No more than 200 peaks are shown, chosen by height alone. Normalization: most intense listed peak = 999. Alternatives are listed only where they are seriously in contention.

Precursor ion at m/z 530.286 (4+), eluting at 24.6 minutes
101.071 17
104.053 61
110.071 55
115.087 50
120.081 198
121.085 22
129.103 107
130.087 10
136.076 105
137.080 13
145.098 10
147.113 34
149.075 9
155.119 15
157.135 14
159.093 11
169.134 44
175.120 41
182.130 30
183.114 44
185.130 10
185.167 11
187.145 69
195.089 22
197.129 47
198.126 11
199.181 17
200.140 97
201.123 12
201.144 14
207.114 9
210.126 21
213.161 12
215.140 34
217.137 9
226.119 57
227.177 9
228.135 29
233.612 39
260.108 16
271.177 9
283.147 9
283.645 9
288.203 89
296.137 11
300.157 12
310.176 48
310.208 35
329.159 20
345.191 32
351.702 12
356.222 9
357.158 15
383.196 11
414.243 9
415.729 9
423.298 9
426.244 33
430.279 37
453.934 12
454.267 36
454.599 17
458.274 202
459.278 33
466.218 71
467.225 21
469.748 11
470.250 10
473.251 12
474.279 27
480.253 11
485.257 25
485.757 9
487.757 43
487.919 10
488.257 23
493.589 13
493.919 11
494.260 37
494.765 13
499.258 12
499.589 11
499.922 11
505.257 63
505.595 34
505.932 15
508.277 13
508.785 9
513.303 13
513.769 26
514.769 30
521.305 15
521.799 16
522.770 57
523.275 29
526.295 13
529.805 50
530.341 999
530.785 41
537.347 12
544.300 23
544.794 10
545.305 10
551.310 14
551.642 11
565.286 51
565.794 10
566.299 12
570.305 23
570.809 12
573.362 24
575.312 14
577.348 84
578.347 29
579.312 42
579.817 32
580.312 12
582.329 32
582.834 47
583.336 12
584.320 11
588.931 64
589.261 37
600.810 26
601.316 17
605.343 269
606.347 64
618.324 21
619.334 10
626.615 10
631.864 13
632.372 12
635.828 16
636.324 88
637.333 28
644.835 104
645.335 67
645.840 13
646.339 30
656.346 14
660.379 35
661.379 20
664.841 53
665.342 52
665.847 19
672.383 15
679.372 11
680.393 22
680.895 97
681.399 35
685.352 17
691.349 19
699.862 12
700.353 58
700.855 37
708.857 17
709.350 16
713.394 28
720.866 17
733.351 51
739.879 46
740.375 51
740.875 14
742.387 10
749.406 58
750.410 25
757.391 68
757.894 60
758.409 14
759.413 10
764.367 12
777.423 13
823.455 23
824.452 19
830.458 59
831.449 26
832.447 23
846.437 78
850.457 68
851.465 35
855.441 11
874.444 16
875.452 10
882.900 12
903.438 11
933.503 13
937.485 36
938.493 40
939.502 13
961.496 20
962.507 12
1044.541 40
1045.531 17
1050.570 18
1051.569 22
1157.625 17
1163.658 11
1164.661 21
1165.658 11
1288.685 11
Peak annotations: 175.120 (y1 +R); 329.159 (y3 +D(-h2o)G); 466.218 (y4 +H); 233.612 (y4²⁺); 565.286 (y5 +V); 283.147 (y5²⁺); 636.324 (y6 +A); 749.406 (y7 +L); 850.457 (y8 +T); 494.260 (y9²⁺ +H); 1044.541 (y10 +G); 522.770 (y10²⁺); 1157.625 (y11 +I); 579.312 (y11²⁺); 644.835 (y12²⁺ +M); 708.857 (y13²⁺ +Q); 757.391 (y14²⁺ +P); 505.257 (y14³⁺); 345.191 (b3 +RST); 458.274 (b4 +I); 605.343 (b5 +F); 351.702 (b6²⁺ +P); 830.458 (b7 +Q); 415.729 (b7²⁺); 961.496 (b8 +M); 566.299 (b10²⁺ +IG); 685.352 (b12²⁺ +HT); 777.423 (b14²⁺ +LA); 485.257 (y9-H2O²⁺); 513.769 (y10-H2O²⁺); 570.305 (y11-H2O²⁺); 635.828 (y12-H2O²⁺); 699.862 (y13-H2O²⁺); 700.353 (y13-NH3²⁺); 430.279 (a4); 577.348 (a5); 933.503 (a8); 157.135 (int(LA-CO)); 185.130 (int(LA)); 187.145 (int(TI-CO)); 195.089 (int(GH)); 197.129 (int(TI-H2O)); 198.126 (int(PQ-CO)); 215.140 (int(TI)); 226.119 (int(PQ)); 260.108 (int(QM)); 296.137 (int(GHT)); 357.158 (int(PQM)); 101.071 (Imm-Q); 104.053 (Imm-M); 110.071 (Imm-H); 120.081 (Imm-F); 121.085 (Imm-F M+1); 459.278 (b4 M+1); 467.225 (y4 M+1); 485.757 (y9-H2O²⁺ M+1); 494.765 (y9²⁺ M+1); 505.595 (y14³⁺ M+1); 505.932 (y14³⁺ M+2); 523.275 (y10²⁺ M+1); 570.809 (y11-H2O²⁺ M+1); 578.347 (a5 M+1); 579.817 (y11²⁺ M+1); 606.347 (b5 M+1); 637.333 (y6 M+1); 645.335 (y12²⁺ M+1); 645.840 (y12²⁺ M+2); 700.855 (y13-NH3²⁺ M+1); 750.410 (y7 M+1); 757.894 (y14²⁺ M+1); 851.465 (y8 M+1); 962.507 (b8 M+1)
Peptide candidates:
1. RSTIFPQMIGHTLAVHD(-h2o)GR | uncertain
2. RSTIFPQMIGHTIAVHD(-h2o)GR | uncertain
The sequence fits with Ile and with Leu.

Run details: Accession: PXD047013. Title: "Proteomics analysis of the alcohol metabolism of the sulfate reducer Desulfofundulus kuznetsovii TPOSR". The sample was prepared from Desulfofundulus sp. TPOSR. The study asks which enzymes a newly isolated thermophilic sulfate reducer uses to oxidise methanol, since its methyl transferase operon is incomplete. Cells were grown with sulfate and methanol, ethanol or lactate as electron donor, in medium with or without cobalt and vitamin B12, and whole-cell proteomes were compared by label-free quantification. Peptides were generated by digestion with trypsin. Run on Orbitrap Exploris 480, fragmented with HCD.